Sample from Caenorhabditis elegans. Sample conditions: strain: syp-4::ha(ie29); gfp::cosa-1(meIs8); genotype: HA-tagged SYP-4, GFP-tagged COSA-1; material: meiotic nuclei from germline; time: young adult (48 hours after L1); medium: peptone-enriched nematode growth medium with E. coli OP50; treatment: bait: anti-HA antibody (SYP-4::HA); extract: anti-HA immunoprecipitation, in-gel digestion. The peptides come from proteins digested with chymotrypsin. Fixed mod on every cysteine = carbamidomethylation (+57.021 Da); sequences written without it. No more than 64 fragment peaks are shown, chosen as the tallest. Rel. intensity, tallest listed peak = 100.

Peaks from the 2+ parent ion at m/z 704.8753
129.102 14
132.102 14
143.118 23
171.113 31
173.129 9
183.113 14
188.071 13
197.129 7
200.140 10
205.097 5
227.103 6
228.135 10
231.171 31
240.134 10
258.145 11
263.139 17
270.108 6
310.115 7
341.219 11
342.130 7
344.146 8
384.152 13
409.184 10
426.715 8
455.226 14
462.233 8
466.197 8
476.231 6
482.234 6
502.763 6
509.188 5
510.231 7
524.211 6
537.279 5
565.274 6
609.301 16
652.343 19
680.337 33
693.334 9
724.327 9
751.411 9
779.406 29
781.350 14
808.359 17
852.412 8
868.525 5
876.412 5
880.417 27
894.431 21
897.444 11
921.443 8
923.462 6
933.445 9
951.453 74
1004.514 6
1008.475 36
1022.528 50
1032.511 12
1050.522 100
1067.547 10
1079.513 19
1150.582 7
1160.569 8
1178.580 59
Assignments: y1 132.102, y2 231.171, b2 171.113, b3 258.145, b7 680.337, b8 779.406, b9 894.431, b10 951.453, b10^2 476.231, b11 1050.522, b12 1178.580, y3-H2O 341.219, b3-H2O 240.134, b10-H2O 933.445, b11-H2O 1032.511, b12-H2O 1160.569, a2 143.118, a7 652.343, a8 751.411, a10 923.462, a11 1022.528, a12 1150.582, int(VQ-CO) 200.140, int(VQ) 228.135, int(DGH) 310.115, int(DGHV) 409.184
Peptide: VASLDGHVDGVQVL - near certain, 99%
PTMs: none | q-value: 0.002 | Residues whose order the peaks leave open: V1-A2, L4-H7